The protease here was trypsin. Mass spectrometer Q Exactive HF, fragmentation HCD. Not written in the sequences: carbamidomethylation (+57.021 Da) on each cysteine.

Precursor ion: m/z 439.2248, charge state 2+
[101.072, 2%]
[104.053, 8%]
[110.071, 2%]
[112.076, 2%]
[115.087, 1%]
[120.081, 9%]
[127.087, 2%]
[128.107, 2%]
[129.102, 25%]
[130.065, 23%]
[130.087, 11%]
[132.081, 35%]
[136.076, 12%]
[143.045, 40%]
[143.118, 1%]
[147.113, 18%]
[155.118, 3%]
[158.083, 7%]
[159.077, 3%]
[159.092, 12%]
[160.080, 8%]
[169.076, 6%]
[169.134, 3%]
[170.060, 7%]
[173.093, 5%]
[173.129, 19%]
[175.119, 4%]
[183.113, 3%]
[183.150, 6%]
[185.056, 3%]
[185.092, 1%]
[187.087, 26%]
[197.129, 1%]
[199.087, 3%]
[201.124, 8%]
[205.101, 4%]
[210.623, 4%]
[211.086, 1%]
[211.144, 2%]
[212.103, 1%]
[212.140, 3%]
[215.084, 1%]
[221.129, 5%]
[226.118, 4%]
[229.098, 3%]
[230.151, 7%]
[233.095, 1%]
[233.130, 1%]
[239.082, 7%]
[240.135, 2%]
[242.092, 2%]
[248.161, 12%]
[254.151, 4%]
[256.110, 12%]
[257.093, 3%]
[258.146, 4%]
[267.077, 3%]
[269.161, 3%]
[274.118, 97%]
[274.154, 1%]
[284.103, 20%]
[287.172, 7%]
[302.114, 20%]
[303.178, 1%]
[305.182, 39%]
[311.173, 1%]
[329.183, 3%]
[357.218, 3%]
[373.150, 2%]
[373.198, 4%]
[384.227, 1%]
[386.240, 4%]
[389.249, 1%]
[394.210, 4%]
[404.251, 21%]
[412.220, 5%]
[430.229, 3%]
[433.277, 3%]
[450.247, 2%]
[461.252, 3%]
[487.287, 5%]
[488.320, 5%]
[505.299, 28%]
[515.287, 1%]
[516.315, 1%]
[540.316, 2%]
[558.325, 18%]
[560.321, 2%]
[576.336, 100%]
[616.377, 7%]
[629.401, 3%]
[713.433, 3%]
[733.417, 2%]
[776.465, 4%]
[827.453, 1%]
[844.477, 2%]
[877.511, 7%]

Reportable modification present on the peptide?
Modifications to report: none.

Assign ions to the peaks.
y1 = 147.113, y2 = 248.161, y3 = 305.182, y4 = 404.251, y5 = 505.299, y6 = 576.336, b2 = 302.114, b3 = 373.150, y1-H2O = 129.102, y1-NH3 = 130.087, y2-H2O = 230.151, y3-H2O = 287.172, y4-H2O = 386.240, y5-H2O = 487.287, y6-H2O = 558.325, y7-NH3 2+ = 373.198, b2-H2O = 284.103, a2 = 274.118, internal-GT = 159.077, internal-AT = 173.093, internal-TV-CO = 173.129, internal-TV-H2O = 183.113, internal-TV = 201.124, internal-TVG-H2O = 240.135, internal-TVG = 258.146, internal-ATVG = 329.183, W immonium = 159.092

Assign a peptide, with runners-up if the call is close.
1. DWATVGTK (confidence 0.99)